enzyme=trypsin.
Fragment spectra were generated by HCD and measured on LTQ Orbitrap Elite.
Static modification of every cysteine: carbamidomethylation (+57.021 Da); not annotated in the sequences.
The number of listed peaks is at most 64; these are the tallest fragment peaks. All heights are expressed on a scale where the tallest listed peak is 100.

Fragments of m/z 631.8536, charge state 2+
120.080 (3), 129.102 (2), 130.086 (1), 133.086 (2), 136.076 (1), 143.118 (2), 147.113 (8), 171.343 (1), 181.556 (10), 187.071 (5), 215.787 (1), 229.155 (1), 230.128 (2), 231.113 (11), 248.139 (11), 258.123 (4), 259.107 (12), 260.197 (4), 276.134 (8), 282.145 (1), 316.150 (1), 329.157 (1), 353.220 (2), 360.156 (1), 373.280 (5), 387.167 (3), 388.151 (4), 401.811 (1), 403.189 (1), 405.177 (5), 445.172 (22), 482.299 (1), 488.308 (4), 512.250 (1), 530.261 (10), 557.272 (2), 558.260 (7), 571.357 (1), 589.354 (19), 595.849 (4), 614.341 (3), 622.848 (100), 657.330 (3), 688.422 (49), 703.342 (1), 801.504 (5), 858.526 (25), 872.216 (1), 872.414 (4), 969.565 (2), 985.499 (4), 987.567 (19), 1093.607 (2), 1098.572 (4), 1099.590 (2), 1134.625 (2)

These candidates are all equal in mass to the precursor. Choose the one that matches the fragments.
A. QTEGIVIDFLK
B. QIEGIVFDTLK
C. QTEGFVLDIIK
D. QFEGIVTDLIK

The answer is D, QFEGIVTDLIK.

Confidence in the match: confident
Ion assignments: 622.848 (p-H2O 2+) | 688.422 (y6) | 858.526 (y8) | 445.172 (b4-NH3) | 987.567 (y9) | 589.354 (y5) | 259.107 (b2-NH3) | 248.139 (a2) | 276.134 (b2) | 147.113 (y1) | 558.260 (b5-NH3) | 801.504 (y7) | 373.280 (y3) | 405.177 (b3) | 187.071 (internal EG) | 985.499 (b9-H2O) | 388.151 (b3-NH3) | 488.308 (y4) | 872.414 (b8-H2O) | 258.123 (b2-H2O) | 1098.572 (b10-H2O) | 260.197 (y2) | 120.080 (imm. F) | 657.330 (b6-NH3) | 387.167 (b3-H2O) | 969.565 (y9-H2O) | 129.102 (y1-H2O) | 1134.625 (y10) | 557.272 (b5-H2O) | 130.086 (y1-NH3) | 316.150 (internal VTD)